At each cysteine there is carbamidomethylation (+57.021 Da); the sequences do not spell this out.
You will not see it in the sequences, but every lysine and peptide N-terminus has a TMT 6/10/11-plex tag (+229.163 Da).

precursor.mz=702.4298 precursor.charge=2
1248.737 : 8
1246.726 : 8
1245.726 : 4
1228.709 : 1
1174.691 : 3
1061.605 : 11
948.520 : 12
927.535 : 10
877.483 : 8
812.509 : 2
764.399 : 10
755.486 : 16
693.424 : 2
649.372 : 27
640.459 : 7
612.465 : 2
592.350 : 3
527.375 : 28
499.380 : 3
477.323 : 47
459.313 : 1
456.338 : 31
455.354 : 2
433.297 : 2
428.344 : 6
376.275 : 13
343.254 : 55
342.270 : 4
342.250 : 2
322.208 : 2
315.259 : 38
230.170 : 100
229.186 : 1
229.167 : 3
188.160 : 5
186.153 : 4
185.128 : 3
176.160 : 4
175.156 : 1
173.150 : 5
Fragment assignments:
| m/z | ion |
|---|---|
| 185.128 | int IA |
| 230.170 | whole tag |
| 315.259 | a1 |
| 343.254 | b1 |
| 376.275 | y1 |
| 428.344 | a2 |
| 456.338 | b2 |
| 459.313 | y2-H2O |
| 477.323 | y2 |
| 499.380 | a3 |
| 527.375 | b3 |
| 592.350 | y3 |
| 612.465 | a4 |
| 640.459 | b4 |
| 649.372 | y4 |
| 693.424 | p-H2O++ |
| 755.486 | b5 |
| 764.399 | y5 |
| 812.509 | b6 |
| 877.483 | y6 |
| 927.535 | b7 |
| 948.520 | y7 |
| 1061.605 | y8 |
ID: IIALDGDTK
Match probability: 99%
Modifications: only the fixed ones; Monoisotopic mass: 1402.8437 Da; Protein: Transketolase (TKT, P29401); Protein positions: 335-343; Taxon: Homo sapiens; Neutral mass: 1402.845 Da

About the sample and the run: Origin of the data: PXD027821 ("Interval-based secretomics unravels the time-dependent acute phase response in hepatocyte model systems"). This sample is of Homo sapiens origin. The sample: material: secretome (cell culture supernatant). The digest was prepared with trypsin. The experiment used Q Exactive as its mass spectrometer.